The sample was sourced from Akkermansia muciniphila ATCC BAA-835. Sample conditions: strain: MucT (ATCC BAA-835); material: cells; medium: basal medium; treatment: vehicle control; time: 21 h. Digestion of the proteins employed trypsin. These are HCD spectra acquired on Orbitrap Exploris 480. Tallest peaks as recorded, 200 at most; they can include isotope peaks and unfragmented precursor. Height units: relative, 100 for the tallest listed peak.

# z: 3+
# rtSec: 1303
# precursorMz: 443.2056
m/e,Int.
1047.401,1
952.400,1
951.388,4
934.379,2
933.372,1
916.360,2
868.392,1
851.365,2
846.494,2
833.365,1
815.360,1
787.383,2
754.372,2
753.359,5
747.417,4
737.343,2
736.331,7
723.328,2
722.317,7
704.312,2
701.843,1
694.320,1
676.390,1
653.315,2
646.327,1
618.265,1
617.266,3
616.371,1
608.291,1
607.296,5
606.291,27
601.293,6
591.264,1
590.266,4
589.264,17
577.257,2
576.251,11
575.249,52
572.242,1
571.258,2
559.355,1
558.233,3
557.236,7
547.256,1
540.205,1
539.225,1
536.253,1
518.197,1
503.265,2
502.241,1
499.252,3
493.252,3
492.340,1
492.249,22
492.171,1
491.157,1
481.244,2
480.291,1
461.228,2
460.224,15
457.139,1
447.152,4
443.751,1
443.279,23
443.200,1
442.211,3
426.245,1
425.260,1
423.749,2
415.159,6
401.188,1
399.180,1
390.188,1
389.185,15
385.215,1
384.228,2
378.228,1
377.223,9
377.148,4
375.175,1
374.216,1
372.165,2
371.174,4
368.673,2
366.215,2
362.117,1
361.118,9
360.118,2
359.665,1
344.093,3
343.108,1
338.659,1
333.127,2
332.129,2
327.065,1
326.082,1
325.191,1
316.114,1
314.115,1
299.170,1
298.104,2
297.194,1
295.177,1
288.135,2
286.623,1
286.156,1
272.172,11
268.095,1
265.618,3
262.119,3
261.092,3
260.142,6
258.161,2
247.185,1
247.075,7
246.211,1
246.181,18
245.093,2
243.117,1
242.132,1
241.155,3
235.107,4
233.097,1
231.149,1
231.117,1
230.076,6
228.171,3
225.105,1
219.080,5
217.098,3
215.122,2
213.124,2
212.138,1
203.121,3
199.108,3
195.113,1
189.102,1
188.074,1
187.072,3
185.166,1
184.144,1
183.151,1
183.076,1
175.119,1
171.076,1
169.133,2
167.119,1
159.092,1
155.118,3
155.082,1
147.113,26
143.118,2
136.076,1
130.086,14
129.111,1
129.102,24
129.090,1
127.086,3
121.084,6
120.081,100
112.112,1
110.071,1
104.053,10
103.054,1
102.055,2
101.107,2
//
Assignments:
147.113: y1 +K
246.181: y2 +V
377.223: y3 +M
492.249: y4 +D
606.291: y5 +N
753.359: y6 +F
868.392: y7 +D
260.142: b2 +KM
389.185: b3 +E
460.224: b4 +A
575.249: b5 +D
722.317: b6 +F
951.388: b8 +ND
129.102: y1-H2O
130.086: y1-NH3
228.171: y2-H2O
589.264: y5-NH3
736.331: y6-NH3
368.673: y6-NH3(2+)
851.365: y7-NH3
242.132: b2-H2O
243.117: b2-NH3
371.174: b3-H2O
557.236: b5-H2O
704.312: b6-H2O
933.372: b8-H2O
101.107: a1
547.256: a5
694.320: a6
187.072: AD internal
203.121: MV-CO internal
219.080: DM-CO internal
230.076: ND internal
231.117: MV internal
233.097: ME-CO internal
247.075: DM internal
261.092: ME internal
262.119: FN internal
298.104: EAD-H2O internal
314.115: MEA-H2O internal
316.114: EAD internal
332.129: MEA internal
361.118: NDM internal
377.148: DFN internal
447.152: MEAD internal
492.171: DFND internal
102.055: imm E
104.053: imm M
120.081: imm F
121.084: imm F iso1
188.074: AD internal iso1
247.185: y2 iso1
362.117: NDM internal iso1
378.228: y3 iso1
390.188: b3 iso1
461.228: b4 iso1
493.252: y4 iso1
576.251: b5 iso1
577.257: b5 iso2
590.266: y5-NH3 iso1
591.264: y5-NH3 iso2
607.296: y5 iso1
Plausible peptides:
1. KMEADFNDMVK 0.99
Elemental formula: C56H90N14O19S2; Monoisotopic mass: 1326.5948 Da; Matched intensity: 72%; Cleavages seen: 9 of 10; Taxon: Akkermansia muciniphila; Observed mass: 1326.595 Da; Stretches of unproven order: K1-M2